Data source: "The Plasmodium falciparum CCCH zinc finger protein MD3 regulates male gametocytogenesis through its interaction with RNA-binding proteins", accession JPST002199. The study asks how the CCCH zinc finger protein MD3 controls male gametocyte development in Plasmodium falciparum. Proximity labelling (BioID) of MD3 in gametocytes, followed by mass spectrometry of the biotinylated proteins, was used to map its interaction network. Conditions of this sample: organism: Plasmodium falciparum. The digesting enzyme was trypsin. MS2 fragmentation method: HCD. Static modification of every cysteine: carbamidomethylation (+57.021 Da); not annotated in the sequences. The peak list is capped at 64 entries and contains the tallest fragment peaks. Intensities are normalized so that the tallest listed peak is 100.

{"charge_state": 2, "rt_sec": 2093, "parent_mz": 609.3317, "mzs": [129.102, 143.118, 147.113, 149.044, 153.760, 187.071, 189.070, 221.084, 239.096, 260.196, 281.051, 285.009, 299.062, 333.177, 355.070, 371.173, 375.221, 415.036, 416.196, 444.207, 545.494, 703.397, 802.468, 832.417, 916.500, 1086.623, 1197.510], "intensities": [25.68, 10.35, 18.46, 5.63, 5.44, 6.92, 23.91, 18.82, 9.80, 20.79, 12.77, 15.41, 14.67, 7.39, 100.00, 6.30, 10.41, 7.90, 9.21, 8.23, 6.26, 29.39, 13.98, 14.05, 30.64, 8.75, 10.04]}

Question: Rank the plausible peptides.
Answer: MGINVNTLDLK
Conf.: very high, 99%

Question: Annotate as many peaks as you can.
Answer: 129.102 -> y1-H2O | 147.113 -> y1 | 189.070 -> b2 | 260.196 -> y2 | 375.221 -> y3 | 416.196 -> b4 | 444.207 -> internal-NTLD | 703.397 -> y6 | 802.468 -> y7 | 916.500 -> y8 | 1086.623 -> y10

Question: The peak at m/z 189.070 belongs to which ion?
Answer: The peak at m/z 189.070 is the ion b2, which here means the first 2 residues (MG), charge 1+.